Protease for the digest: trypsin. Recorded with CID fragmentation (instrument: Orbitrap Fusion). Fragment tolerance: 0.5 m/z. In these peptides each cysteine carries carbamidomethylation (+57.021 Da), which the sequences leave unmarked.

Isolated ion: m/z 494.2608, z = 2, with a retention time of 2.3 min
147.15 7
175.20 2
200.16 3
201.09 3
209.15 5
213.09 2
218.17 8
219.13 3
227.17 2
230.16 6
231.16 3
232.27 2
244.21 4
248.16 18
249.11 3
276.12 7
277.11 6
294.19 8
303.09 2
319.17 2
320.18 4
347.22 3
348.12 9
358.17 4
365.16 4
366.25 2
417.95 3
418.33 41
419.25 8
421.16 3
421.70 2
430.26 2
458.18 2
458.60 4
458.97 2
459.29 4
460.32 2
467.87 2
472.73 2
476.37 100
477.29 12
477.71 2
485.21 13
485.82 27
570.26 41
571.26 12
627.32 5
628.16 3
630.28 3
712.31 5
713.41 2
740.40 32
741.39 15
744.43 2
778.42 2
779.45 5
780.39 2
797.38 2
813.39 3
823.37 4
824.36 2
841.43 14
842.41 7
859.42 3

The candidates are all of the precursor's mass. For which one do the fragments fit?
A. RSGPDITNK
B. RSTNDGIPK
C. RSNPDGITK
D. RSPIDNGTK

C = RSNPDGITK.

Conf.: 99%
Peak identities: 147.15: y1 | 227.17: b2-NH3 | 230.16: y2-H2O | 244.21: b2 | 248.16: y2 | 358.17: b3 | 418.33: y4 | 419.25: y4 isotope | 485.21: prec-H2O++ | 570.26: b5 | 571.26: b5 isotope | 627.32: b6 | 628.16: b6 isotope | 630.28: y6 | 740.40: b7 | 741.39: b7 isotope | 744.43: y7 | 823.37: b8-H2O | 841.43: b8 | 842.41: b8 isotope